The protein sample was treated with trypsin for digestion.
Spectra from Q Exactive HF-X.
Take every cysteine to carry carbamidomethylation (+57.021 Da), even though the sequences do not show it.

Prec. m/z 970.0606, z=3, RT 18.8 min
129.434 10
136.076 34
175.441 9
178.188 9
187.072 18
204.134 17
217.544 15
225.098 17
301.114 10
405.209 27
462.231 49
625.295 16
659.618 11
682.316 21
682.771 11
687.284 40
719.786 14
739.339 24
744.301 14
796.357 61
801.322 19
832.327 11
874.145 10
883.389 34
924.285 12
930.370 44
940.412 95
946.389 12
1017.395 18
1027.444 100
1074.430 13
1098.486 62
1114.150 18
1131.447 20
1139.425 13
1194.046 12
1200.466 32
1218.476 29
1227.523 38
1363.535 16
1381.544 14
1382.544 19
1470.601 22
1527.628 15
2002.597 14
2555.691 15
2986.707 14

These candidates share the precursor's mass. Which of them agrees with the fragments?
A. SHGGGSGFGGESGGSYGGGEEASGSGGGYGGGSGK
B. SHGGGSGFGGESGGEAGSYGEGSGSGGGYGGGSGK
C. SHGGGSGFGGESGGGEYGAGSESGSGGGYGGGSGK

Choice A, SHGGGSGFGGESGGSYGGGEEASGSGGGYGGGSGK. The counts of b and y ions that match are 26 for A, 20 for B and 20 for C.

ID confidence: 99%
Annotation:
mz,ion
136.08,Y immonium
187.07,internal-GE
204.13,y2
225.10,b2
301.11,internal-GGGE
405.21,y5
462.23,y6
625.30,y7
682.32,y8
687.28,b8
719.79,b17++
739.34,y9
744.30,b9
796.36,y10
801.32,b10
832.33,b20-H2O++
883.39,y11
930.37,b11
940.41,y12
946.39,y23++
1017.40,b12
1027.44,y13
1074.43,b13
1098.49,y14
1131.45,b14
1200.47,b15-H2O
1218.48,b15
1227.52,y15
1363.54,b16-H2O
1381.54,b16
1382.54,b16 isotope
1470.60,y18
1527.63,y19